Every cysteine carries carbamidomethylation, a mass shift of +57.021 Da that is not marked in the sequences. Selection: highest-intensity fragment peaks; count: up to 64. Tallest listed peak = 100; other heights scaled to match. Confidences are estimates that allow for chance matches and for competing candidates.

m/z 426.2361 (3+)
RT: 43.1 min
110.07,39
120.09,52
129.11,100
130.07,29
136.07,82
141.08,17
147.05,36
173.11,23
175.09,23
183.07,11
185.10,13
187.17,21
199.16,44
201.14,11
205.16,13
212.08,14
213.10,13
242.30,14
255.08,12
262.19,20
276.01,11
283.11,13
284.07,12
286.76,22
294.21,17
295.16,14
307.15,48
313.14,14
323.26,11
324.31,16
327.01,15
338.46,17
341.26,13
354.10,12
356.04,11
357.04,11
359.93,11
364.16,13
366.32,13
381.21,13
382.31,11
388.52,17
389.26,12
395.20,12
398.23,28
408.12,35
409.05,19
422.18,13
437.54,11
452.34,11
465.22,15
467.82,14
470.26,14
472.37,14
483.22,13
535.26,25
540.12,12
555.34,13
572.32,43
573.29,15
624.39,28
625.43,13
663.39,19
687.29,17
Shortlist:
#1 QTLSALKLDCK: 90%
Theoretical neutral mass: 1275.6857 Da | Precursor error: +0.6 ppm | Share of listed intensity explained: 19% | Source protein: N-acylneuraminate cytidylyltransferase (Cmas, Q99KK2) | Residues: 330-340 | Taxon: Mus musculus | Neutral mass: 1275.686 Da | Order taken from the database: Q1-L3, S4-L6
Assigned peaks: 129.11 is y1-H2O | 147.05 is y1 | 307.15 is y2 | 422.18 is y3 | 467.82 is y8^2 | 535.26 is y4 | 663.39 is y5

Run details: The origin of the sample is Mus musculus. Protein digestion was performed with trypsin. Fragment masses are of low resolution, good to about 0.5 m/z.